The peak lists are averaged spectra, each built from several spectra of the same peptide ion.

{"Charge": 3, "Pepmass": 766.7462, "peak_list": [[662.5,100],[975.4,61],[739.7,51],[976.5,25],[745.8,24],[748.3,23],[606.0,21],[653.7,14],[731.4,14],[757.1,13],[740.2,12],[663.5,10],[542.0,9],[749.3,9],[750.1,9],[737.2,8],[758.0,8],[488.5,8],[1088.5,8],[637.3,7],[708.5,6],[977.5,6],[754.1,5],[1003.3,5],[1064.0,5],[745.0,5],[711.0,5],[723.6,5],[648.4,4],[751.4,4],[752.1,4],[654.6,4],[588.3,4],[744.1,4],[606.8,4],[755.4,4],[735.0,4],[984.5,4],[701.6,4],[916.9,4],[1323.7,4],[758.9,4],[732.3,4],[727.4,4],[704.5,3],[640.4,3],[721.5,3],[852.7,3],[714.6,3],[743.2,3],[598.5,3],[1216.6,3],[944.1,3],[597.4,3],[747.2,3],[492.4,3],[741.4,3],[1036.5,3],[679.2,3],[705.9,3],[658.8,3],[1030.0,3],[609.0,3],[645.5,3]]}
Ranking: {"SKLNHNAAFVQIPIGLEGDFK": 0.99}
Elemental formula: C105H164N28O30
Calculated mass: 2297.2168 Da
Matched intensity: 48%
Cleavages seen: 5 of 20
Marked peaks: y9 at 975.4 | y9++ at 488.5 | y10 at 1088.5 | y11 at 1216.6 | y11++ at 609.0 | b10++ at 542.0 | b11++ at 606.0 | b12 at 1323.7 | b12++ at 662.5 | b13++ at 711.0 | b17++ at 916.9 | b12-H2O++ or b12-NH3++ at 653.7 | b7-NH3 or y7-NH3 at 748.3 | y9 isotope at 976.5

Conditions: Taxon: Rattus norvegicus. Peptide fragmentation: CID. Fragment masses are of low resolution, good to about 0.5 m/z.